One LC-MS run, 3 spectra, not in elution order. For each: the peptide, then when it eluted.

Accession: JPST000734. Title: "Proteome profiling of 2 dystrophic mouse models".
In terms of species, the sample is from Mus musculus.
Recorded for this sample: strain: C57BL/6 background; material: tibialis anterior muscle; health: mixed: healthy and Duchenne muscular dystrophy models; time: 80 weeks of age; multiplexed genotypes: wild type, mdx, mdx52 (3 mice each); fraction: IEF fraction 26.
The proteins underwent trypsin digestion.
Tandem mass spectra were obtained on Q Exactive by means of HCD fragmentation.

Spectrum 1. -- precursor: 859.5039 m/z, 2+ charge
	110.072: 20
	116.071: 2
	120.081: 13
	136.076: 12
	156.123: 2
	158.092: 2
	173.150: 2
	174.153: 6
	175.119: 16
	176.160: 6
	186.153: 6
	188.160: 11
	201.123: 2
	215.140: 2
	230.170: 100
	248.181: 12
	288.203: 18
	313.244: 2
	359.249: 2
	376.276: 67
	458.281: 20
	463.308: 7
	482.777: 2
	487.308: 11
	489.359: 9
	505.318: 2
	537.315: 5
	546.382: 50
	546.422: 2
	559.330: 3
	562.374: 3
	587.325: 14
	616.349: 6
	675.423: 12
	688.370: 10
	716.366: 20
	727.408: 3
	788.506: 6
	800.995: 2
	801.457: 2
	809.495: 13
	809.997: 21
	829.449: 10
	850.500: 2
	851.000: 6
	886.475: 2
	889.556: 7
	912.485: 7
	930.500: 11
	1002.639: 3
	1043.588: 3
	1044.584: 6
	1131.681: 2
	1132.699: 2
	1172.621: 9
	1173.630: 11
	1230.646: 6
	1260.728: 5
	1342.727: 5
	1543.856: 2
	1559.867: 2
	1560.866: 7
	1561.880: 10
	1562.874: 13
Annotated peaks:
215.14	internal LT
230.17	cleaved tag
359.25	y1-NH3
376.28	y1
458.28	b1
489.36	y2
546.38	y3
559.33	a2
587.33	b2
675.42	y4
688.37	a3
716.37	b3
788.51	y5
801.46	a4
829.45	b4
850.50	precursor-H2O^2+
889.56	y6
912.49	b5-H2O
930.50	b5
1002.64	y7
1043.59	b6
1131.68	y8
1172.62	b7
1173.63	b7 13C
1260.73	y9
1342.73	b9
Putative peptide: (tmt)-K(succ)EELTLEGIK(tmt) (90%)
Retention time: 48.5 min

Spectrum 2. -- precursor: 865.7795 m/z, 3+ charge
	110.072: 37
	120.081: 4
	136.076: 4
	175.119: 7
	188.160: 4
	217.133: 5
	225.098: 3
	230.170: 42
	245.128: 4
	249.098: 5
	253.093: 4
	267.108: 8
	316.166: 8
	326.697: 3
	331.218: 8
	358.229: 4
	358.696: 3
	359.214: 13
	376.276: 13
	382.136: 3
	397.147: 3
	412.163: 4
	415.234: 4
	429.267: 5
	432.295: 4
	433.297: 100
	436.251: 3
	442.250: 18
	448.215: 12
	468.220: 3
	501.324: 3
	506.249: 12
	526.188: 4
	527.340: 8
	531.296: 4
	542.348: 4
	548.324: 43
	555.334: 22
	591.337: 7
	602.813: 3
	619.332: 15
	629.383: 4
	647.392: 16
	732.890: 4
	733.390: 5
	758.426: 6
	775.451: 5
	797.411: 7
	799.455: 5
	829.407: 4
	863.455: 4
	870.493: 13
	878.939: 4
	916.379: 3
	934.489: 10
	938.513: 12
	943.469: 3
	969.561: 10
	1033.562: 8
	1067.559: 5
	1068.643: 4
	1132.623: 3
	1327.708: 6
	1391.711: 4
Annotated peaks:
110.07	imm(H)
120.08	imm(F)
136.08	imm(Y)
217.13	internal PF-CO
225.10	internal DH-CO
230.17	cleaved tag
245.13	internal PF
249.10	internal HE-H2O
253.09	internal DH
267.11	internal HE
316.17	internal PFA
331.22	a1
359.21	b1
376.28	y1
382.14	internal DHE
397.15	internal GSDH
415.23	internal PFAV
433.30	y2
442.25	b2-CH4SO
506.25	b2
531.30	y3-NH3
548.32	y3
555.33	b3-CH4SO
591.34	a3
602.81	y8^2+
619.33	b3
629.38	y4-H2O
647.39	y4
758.43	y5-NH3
775.45	y5
799.46	b5-CH4SO
829.41	b13^2+
863.46	b5
870.49	b6-CH4SO
934.49	b6
938.51	y6
969.56	b7-CH4SO
1033.56	b7
1067.56	y7
1132.62	b8
1327.71	b11-CH4SO
1391.71	b11
Putative peptide: (tmt)-EM(ox)IPFAVVGSDHEYQVN(deam)GK(tmt) (99%)
Retention time: 47.6 min

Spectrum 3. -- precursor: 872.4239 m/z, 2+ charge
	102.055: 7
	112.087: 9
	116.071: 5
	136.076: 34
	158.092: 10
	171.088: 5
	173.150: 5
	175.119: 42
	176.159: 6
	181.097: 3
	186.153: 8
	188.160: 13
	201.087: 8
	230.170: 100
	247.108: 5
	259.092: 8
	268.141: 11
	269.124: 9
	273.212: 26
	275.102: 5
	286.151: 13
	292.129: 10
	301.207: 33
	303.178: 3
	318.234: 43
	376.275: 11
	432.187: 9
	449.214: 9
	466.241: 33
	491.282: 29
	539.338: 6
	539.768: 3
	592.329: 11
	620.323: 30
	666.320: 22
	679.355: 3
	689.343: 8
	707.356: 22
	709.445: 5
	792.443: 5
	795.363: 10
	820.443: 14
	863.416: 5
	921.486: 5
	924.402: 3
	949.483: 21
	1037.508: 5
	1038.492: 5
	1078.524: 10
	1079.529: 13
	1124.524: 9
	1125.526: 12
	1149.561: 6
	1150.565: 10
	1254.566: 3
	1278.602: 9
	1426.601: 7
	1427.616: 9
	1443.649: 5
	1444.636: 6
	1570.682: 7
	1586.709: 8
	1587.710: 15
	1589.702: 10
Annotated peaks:
102.06	imm(E)
112.09	imm(R-NH3)
136.08	imm(Y)
158.09	y1-NH3
175.12	y1
201.09	internal EA
230.17	cleaved tag
259.09	internal EE
273.21	a1
286.15	y2-NH3
292.13	internal YQ
301.21	b1
303.18	y2
449.21	y3-NH3
466.24	y3
491.28	b2
592.33	a3
620.32	b3
666.32	y5
689.34	b4-H2O
707.36	b4
792.44	a5
795.36	y6
820.44	b5
863.42	precursor-H2O^2+
921.49	a6
924.40	y7
949.48	b6
1078.52	b7
1079.53	b7 13C
1124.52	y9
1125.53	y9 13C
1149.56	b8
1278.60	b9
1426.60	y11-NH3
1427.62	y11-NH3 13C
1443.65	y11
Putative peptide: (tmt)-AW(kyn)ESLEEAEYQR (90%)
Retention time: 41.3 min